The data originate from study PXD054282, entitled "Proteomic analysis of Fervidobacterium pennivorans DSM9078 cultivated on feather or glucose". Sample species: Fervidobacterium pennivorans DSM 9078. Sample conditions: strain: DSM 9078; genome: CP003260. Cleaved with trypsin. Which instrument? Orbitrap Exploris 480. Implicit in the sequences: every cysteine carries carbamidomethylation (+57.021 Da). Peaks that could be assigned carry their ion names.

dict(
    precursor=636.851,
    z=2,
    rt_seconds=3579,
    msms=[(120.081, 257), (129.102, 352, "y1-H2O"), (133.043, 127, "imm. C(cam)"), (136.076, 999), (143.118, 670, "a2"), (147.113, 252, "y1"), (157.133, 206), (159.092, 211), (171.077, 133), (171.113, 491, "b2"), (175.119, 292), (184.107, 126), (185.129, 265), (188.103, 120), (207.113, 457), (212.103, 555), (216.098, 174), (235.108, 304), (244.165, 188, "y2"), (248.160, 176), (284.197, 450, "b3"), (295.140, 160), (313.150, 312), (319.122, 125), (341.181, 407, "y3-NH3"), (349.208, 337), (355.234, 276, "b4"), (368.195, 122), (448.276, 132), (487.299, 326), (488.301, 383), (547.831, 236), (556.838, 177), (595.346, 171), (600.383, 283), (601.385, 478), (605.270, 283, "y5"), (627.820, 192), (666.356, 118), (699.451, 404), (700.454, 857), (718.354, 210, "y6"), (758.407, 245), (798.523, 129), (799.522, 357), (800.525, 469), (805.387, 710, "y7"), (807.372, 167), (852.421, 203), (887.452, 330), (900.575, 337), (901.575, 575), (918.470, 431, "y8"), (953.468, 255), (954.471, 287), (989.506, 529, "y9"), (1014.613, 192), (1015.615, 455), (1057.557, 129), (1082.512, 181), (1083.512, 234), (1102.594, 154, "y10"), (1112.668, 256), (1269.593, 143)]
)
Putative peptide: AVIALSLSCNPK, very high
Precursor neutral mass: 1271.687 Da
Stretches of unproven order: A1-V2, S8-N10
Probable co-eluting peptide: QSGIEYFVTTK/2 at m/z 636.83, with b2 216.098, y2 248.160, y3 349.208, y4 448.276, y5 595.346, y6 758.407, y7 887.452, y9 1057.557